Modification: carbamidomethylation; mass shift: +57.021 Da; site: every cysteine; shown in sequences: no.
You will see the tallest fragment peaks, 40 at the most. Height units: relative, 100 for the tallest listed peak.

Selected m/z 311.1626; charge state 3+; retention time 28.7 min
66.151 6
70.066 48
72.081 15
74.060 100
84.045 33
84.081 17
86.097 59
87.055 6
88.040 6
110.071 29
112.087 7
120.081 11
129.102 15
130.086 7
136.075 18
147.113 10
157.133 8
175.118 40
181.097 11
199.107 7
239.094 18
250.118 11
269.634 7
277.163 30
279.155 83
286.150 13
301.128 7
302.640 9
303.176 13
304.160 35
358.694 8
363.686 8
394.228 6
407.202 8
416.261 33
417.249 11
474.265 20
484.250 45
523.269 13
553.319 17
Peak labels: y1 at 175.118; y2 at 303.176; y3 at 416.261; y4 at 553.319; y4^2+ at 277.163; y5^2+ at 358.694; y2-NH3 at 286.150; y6-NH3^2+ at 407.202; a1 at 74.060; internal-YH at 301.128; imm. Q-NH3 at 84.045; imm. L/I at 86.097; imm. N at 87.055; imm. H at 110.071; imm. R-NH3 at 112.087; imm. Y at 136.075
Top candidate: TNYHLQR
Conf.: 99%
Other possibilities: none
Elemental formula: C40H62N14O12
Mass error: -1.3 ppm
Cleavages seen: 5 of 6
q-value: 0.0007
Neutral mass: 930.466 Da
Residues the ladder does not order: T1-N2

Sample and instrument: The sample under study is from Mus musculus. Recorded for this sample: strain: Pkd1 flox/flox; Pax8rtTA; TetOCre; material: primary kidney cell culture; extract: anti-Anks3 immunoprecipitate, 75 kDa gel band. Digestion protease: trypsin. Data were collected on Q Exactive Plus.